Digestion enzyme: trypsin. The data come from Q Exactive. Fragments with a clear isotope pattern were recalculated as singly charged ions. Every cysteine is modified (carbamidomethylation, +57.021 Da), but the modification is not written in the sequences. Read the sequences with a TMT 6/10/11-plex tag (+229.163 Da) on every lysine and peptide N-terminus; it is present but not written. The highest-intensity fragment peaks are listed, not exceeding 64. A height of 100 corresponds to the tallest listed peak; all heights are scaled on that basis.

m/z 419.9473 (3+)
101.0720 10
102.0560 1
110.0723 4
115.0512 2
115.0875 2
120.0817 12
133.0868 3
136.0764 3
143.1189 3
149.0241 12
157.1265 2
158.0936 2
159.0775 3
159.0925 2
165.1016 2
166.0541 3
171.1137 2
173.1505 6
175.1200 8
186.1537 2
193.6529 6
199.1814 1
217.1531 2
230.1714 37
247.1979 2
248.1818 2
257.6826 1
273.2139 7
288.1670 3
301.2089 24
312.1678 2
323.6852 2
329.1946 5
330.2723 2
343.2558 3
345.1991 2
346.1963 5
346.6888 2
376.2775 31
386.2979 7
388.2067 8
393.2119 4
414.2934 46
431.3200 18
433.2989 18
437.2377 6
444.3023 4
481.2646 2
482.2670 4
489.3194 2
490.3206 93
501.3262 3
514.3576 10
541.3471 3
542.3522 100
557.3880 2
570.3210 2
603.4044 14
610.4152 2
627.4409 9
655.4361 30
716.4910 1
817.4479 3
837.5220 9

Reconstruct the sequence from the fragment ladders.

The precursor sits at m/z 419.9473 with charge 3+, so the neutral mass is 1256.820 Da.

Reading the y ions from the C-terminus, with water plus a proton (19.018) as the start:
y1 376.2775: +357.2597 = K(+229.16)
y2 433.2989: +57.0214 = G
y3 490.3206: +57.0217 = G
y4 603.4044: +113.0838 = L/I
y5 716.4910: +113.0866 = L/I
Subtracting the last y ion from MH+: 541.34 = a gap, not read here

The b series is read from the N-terminus and starts from a proton (1.007):
b1 301.2089: +300.2016 = A with the terminal +229.16
b2 414.2934: +113.0845 = L/I
b3 542.3522: +128.0588 = Q
b4 655.4361: +113.0839 = L/I

Assigned peptide AIQLLGGK, theoretical mass 1256.822 Da. Note that the steps do not separate L from I.

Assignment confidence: 0.99
Peaks accounted for:
542.35  b3+
490.32  y3+
414.29  b2+
230.17  cleaved tag
376.28  y1+
655.44  b4+
301.21  b1+
433.30  y2+
603.40  y4+
101.07  Q immonium
514.36  a3+
627.44  a4+
386.30  a2+
273.21  a1+
143.12  int LG-CO
217.15  y2++
171.11  int LG
115.05  int GG
716.49  y5+